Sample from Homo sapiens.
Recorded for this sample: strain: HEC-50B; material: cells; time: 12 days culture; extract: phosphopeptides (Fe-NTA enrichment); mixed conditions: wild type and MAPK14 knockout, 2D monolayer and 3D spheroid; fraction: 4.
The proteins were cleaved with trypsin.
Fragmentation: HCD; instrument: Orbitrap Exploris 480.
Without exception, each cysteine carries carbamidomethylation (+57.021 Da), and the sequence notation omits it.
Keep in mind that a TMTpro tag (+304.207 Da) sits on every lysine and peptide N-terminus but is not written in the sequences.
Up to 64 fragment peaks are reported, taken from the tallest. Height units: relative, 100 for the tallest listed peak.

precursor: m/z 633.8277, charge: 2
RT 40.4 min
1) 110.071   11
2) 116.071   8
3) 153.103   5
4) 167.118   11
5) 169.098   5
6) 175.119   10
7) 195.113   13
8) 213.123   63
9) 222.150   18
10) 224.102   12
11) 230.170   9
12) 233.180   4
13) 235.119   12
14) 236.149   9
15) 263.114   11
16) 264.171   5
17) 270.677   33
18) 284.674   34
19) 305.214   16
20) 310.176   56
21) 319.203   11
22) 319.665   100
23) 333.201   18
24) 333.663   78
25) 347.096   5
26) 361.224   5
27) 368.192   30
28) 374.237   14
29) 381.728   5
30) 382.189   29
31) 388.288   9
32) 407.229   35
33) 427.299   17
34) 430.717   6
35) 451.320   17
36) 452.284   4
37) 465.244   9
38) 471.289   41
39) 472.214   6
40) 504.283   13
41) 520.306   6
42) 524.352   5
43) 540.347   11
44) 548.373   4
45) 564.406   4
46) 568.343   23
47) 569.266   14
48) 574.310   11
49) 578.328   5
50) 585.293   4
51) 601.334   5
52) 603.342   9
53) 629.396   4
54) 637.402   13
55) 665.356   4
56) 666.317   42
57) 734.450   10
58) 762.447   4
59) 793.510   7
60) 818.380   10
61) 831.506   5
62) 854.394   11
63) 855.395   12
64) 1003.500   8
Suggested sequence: S[Phospho]PPPPPPPP
Conf.: firm, 99%
Formula: C51[13C]7H89N10[15N]2O17P; Calculated mass: 1265.6382 Da; Matched intensity: 33%; Bonds covered: 8 of 8; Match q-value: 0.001; Order not fixed by the main ion series: none
Peak identities:
y2: 213.123
y3: 310.176
b3: 666.317
b2-H3PO4: 471.289
y4: 407.229
b3-H3PO4: 568.343
cleaved tag: 305.214
b2: 569.266
y5: 504.283
y2-H2O: 195.113
y1: 116.071
b1: 472.214
y6: 601.334
b5-H3PO4: 762.447